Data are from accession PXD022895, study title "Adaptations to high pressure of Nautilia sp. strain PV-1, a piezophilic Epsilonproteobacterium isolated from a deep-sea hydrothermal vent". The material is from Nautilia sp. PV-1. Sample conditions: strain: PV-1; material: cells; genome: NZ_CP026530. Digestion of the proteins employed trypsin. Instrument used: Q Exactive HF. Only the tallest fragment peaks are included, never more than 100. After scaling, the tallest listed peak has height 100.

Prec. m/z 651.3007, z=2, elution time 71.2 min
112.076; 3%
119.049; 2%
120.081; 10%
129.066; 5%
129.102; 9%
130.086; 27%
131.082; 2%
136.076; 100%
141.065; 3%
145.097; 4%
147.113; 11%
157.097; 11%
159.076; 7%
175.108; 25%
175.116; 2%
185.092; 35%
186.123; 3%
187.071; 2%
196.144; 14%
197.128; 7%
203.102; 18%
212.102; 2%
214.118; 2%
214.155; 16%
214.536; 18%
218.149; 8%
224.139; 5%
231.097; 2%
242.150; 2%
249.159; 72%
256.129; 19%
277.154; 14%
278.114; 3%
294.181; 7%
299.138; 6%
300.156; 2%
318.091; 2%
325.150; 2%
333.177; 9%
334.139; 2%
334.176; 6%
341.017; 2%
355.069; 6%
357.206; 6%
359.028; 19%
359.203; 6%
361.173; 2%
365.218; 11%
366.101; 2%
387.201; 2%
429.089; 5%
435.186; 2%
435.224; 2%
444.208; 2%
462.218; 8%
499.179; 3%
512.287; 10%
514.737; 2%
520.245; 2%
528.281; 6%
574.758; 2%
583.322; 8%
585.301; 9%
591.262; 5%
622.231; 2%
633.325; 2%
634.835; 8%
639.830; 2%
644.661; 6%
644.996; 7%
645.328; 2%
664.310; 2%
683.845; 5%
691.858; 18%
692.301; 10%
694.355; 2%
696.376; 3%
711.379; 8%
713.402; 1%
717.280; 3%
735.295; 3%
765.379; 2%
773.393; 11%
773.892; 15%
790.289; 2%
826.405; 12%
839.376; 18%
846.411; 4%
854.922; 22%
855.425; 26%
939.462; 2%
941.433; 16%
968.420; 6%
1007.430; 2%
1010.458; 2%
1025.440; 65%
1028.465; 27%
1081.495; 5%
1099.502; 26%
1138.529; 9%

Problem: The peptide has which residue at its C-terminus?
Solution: K = lysine.

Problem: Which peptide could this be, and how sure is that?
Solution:
1. YLGEFTEEDAK 99%

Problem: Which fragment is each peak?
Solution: immonium F (120.081), y1-H2O (129.102), y1-NH3 (130.086), immonium Y (136.076), y1 (147.113), y2 (218.149), a2 (249.159), b2 (277.154), LGE internal (300.156), y3 (333.177), GEF internal (334.139), b3 (334.176), GEFT internal (435.186), y4-H2O (444.208), y4 (462.218), y5 (591.262), y7 (839.376), y8 (968.420), y9-H2O (1007.430), y9 (1025.440), y10 (1138.529)

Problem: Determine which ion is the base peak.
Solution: m/z 136.076 corresponds to immonium Y, i.e. the immonium ion of tyrosine.

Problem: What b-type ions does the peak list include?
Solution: b2 and b3.

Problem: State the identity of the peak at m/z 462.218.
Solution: Assignment for m/z 462.218: y4, i.e. the last 4 residues (EDAK), charge 1+.